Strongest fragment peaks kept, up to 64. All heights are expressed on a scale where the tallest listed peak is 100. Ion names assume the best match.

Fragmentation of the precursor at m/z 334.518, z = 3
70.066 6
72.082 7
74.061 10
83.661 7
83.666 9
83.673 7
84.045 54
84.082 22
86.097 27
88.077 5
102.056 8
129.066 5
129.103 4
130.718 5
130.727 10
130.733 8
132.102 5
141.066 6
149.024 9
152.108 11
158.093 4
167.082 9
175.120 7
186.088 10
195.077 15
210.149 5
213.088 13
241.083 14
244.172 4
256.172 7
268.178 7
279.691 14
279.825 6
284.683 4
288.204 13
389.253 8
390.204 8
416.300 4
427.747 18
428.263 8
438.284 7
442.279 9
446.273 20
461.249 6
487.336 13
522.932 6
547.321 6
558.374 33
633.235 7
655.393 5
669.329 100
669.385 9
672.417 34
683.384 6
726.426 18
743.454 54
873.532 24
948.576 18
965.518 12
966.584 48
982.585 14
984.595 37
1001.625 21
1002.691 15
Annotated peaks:
m/z 84.045: Imm-E-H2O
m/z 84.082: Imm-K-NH3
m/z 86.097: Imm-L/I
m/z 102.056: a1
m/z 132.102: y1
m/z 241.083: b2-H2O
m/z 244.172: y4++
m/z 279.691: y5++
m/z 416.300: y3
m/z 427.747: y8-H2O++
m/z 487.336: y4
m/z 558.374: y5
m/z 655.393: y6-NH3
m/z 672.417: y6
m/z 726.426: y7-NH3
m/z 743.454: y7
Rank 1: EEANAARKL (very strong)
PTMs: none
Molecular formula: C41H72N14O15
Backbone bonds with an ion: 6 of 8
Organism: Homo sapiens
Measured neutral mass: 1000.532 Da

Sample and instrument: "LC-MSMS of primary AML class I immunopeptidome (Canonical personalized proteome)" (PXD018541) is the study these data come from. The sample was obtained from Homo sapiens. Conditions of this sample: material: xenograft tumor from NSG mouse; clinical group: acute myeloid leukemia; extract: MHC class I peptides. No protease step here; the peptides were measured undigested. Data were collected on Q Exactive HF.